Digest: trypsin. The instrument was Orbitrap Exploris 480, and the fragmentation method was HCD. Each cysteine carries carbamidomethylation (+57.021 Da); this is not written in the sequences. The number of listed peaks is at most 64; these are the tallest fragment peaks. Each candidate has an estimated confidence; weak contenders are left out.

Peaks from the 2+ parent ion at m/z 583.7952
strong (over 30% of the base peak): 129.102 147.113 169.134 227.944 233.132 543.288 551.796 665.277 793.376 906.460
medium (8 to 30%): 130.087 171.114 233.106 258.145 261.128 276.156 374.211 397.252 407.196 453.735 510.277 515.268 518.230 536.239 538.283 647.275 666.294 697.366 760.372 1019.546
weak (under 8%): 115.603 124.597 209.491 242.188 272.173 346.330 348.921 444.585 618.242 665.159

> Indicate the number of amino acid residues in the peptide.
It contains 9 residues.

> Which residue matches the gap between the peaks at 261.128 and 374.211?
The interval measures 113.083 and matches leucine or isoleucine (L/I), residue mass 113.084.

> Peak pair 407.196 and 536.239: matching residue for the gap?
For a gap of 129.043, the match is glutamate (E), with residue mass 129.043.

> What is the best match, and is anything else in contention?
M[Oxidation]ILKEEMEK, confident

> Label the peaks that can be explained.
906.46: y7, 233.13: a2, 551.80: precursor-CH4SO^2+, 793.38: y6, 129.10: y1-H2O, 665.28: y5, 147.11: y1, 261.13: b2, 374.21: b3, 407.20: y3, 130.09: y1-NH3, 258.15: y2-H2O, 647.28: y5-H2O, 536.24: y4, 276.16: y2, 1019.55: y8, 510.28: y8^2+, 453.74: y7^2+, 518.23: y4-H2O, 242.19: int(LK)

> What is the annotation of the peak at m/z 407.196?
It is y3 at m/z 407.196: the last 3 residues (MEK), charge 1+.

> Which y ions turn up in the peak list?
y1, y2, y3, y4, y5, y6, y7 and y8.

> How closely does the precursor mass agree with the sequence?
m/z calculated: 583.7934. Resulting error: +3.1 ppm.